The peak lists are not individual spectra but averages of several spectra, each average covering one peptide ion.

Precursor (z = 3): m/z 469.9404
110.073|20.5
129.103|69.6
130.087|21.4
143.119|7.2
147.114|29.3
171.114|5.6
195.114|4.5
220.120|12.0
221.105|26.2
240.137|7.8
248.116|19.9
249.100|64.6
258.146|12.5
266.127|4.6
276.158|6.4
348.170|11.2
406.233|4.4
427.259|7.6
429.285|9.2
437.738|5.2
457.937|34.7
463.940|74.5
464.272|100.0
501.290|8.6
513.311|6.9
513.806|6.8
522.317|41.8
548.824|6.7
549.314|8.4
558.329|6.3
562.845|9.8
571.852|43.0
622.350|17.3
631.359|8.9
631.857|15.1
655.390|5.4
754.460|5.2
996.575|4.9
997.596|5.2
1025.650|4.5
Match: QHVADRLAKLEK, fairly high
Modifications: none | Calculated mass: 1406.7994 Da | Share of listed intensity explained: 81% | Bonds covered: 6 of 11 | Taxon: Escherichia coli
Peak identities: {"110.073": "immonium H", "129.103": "y1-H2O", "130.087": "y1-NH3", "143.119": "int VA-CO", "147.114": "y1", "171.114": "int VA", "248.116": "b2-H2O", "249.100": "b2-NH3", "258.146": "y2-H2O", "266.127": "b2", "276.158": "y2", "348.170": "b3-NH3", "427.259": "y11 3+", "429.285": "y7 2+", "437.738": "b8-NH3 2+", "463.940": "prec-H2O 3+", "464.272": "prec-NH3 3+", "501.290": "b9-H2O 2+", "513.311": "y9-H2O 2+", "513.806": "y9-NH3 2+", "522.317": "y9 2+", "558.329": "b10-NH3 2+", "562.845": "y10-H2O 2+", "571.852": "y10 2+", "622.350": "b11-H2O 2+", "631.359": "b11 2+"}

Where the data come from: The origin of the sample is Escherichia coli. Which fragmentation method? HCD.